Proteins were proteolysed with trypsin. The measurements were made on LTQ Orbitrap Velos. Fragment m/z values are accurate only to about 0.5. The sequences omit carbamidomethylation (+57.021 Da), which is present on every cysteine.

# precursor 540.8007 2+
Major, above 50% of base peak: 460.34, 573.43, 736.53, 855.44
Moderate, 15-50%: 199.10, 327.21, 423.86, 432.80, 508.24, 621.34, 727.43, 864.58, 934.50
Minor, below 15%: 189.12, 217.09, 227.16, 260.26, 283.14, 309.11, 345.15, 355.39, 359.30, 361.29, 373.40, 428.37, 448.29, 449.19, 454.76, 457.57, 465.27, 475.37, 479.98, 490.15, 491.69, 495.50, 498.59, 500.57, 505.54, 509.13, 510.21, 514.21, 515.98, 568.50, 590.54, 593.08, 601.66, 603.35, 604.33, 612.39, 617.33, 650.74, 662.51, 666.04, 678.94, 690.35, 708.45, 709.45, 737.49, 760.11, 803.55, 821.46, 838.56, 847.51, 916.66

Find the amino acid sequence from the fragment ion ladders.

The precursor ion at m/z 540.8007 carries charge 2+, so its neutral mass is 1079.587 Da.

y ladder (C-terminus first), start = water + proton (19.018):
y2 260.26: +241.24 = a gap that may be K/Q + L/I (this step gives no order)
y3 373.40: +113.14 = L/I
y4 460.34: +86.94 = S
y5 573.43: +113.09 = L/I
y6 736.53: +163.10 = Y
y7 864.58: +128.05 = K/Q
Delta (MH+ - last y): 216.01 = a gap that may be D + T, or E + S (this step gives no order)

Beginning at a proton (1.007), read the b ions from the N-terminus:
b2 217.09: +216.08 = a gap that may be D + T, or E + S (this step gives no order)
b3 345.15: +128.06 = K/Q
b4 508.24: +163.09 = Y
b5 621.34: +113.10 = L/I
b6 708.45: +87.11 = S
b7 821.46: +113.01 = L/I
b8 934.50: +113.04 = L/I
Difference between MH+ less water and the last b ion: 128.08 = K/Q

Partial sequence: <216.08>(K/Q)YLSLL(K/Q). Leu and Ile weigh the same, so both are written L.

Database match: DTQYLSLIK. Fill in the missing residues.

Gap 216.08 -> DT (216.075)
Peptide mass: 1079.586 Da (calculated).

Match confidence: 0.99
Annotated peaks:
a2: 189.12
b2-H2O: 199.10
b2: 217.09
y2: 260.26
b3-H2O: 327.21
b3: 345.15
y3-H2O: 355.39
y3: 373.40
y7-H2O++: 423.86
y7++: 432.80
y4: 460.34
b4-H2O: 490.15
b4: 508.24
b4 13C: 509.13
y5: 573.43
b5-H2O: 603.35
b5: 621.34
b6-H2O: 690.35
b6: 708.45
y6: 736.53
y6 13C: 737.49
b7: 821.46
y7-NH3: 847.51
y7: 864.58
b8: 934.50